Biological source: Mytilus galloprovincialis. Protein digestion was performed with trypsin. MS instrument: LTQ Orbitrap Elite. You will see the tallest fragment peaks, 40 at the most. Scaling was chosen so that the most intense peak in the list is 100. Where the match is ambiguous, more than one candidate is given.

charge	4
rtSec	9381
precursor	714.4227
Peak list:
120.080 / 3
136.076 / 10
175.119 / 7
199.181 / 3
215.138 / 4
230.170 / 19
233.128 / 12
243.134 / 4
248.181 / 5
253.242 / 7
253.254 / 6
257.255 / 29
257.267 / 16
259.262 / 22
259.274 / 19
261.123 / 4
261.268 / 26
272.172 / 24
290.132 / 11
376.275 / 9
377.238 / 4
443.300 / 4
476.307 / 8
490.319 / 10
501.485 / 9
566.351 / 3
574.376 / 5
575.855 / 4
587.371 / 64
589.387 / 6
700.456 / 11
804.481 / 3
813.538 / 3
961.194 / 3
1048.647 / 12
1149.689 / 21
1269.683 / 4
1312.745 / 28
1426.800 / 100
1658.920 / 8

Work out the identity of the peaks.
ion	m/z
imm(Y)	136.076
int(IE-28)	215.138
tag ion	230.170
int(PY-28)	233.128
int(IE)	243.134
int(PY)	261.123
y1	376.275
b4^2	443.300
y2	490.319
b6-18^2	566.351
y3	587.371
y4	700.456
y5	813.538
b5	1048.647
b6	1149.689
b7	1312.745
b8	1426.800

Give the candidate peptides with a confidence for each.
(tmt)-K(tmt)GQLYTYNPYIEIIIPNK(tmt)
How sure: confident, 99%
Competing matches: n/a

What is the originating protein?
Vitellogenin domain-containing protein (MGAL_10B076141, A0A8B6HLJ4), residues 1076 to 1093.